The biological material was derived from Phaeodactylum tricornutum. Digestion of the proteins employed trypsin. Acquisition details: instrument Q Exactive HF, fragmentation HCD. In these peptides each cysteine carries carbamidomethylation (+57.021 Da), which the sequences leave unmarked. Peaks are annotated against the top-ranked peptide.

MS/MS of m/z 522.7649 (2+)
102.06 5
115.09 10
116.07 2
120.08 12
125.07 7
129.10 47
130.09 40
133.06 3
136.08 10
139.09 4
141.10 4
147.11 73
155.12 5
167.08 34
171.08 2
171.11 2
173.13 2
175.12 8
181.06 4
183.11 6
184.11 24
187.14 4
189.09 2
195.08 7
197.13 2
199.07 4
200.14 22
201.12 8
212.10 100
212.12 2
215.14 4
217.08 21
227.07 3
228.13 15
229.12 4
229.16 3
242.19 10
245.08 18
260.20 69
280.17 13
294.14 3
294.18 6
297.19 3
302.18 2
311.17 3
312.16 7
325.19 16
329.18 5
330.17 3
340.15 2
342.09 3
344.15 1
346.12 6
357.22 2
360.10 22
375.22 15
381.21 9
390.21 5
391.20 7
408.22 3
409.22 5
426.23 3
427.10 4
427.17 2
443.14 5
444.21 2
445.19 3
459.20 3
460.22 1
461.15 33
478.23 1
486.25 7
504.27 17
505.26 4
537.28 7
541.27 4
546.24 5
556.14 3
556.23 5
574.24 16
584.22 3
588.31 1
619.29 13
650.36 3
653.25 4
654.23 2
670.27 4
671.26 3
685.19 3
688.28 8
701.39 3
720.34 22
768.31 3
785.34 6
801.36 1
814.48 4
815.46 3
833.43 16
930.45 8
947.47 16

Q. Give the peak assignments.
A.
mz,ion
147.11,y1
260.20,y2
504.27,y4
329.18,b4
444.21,b5
541.27,b6
785.34,b8
129.10,y1-18
130.09,y1-17
242.19,y2-18
486.25,y4-18
311.17,b4-18
102.06,Imm-E

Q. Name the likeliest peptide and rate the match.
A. SAGIDPDELK - probable, 85%; SAGIDPEDLK - outside chance, 5%
These differ by one swap of neighbours.